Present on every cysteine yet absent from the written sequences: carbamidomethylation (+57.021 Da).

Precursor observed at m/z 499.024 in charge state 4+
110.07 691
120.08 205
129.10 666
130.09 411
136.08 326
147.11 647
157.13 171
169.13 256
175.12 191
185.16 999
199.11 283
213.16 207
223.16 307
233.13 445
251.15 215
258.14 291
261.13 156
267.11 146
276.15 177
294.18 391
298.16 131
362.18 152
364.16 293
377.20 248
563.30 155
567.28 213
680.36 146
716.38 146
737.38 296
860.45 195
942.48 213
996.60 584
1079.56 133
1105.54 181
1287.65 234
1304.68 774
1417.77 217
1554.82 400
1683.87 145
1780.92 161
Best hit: IVPEHIPRPDYISVTEK (prob. 0.99)
Elemental formula: C91H145N23O27
Matched intensity: 63%
Bond coverage: 9 of 16
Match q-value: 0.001
Source protein: Methionine aminopeptidase (LOC118272428, A0A9R0DW54)
Location: 35-51
Species: Spodoptera frugiperda
Measured neutral mass: 1992.067 Da
Labelled peaks: 110.07 = immonium H; 129.10 = y1-H2O; 130.09 = y1-NH3; 136.08 = immonium Y; 147.11 = y1; 185.16 = a2; 213.16 = b2; 223.16 = HI-CO internal; 251.15 = HI internal; 258.14 = y2-H2O; 267.11 = EH internal; 276.15 = y2; 364.16 = PEH internal; 377.20 = y3; 563.30 = y5; 1287.65 = y11-NH3; 1304.68 = y11; 1417.77 = y12; 1554.82 = y13; 1683.87 = y14; 1780.92 = y15

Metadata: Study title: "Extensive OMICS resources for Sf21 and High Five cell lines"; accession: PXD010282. Species listed for the study: Spodoptera frugiperda and Trichoplusia ni. Sample details: strain: Sf21; material: cells; extract: tryptic peptides, high pH reversed-phase prefractionated; method: MaxQuant Andromeda peak list, HCD FTMS. Peptides were generated by digestion with trypsin. Note that fragments of known charge are reported as if singly charged.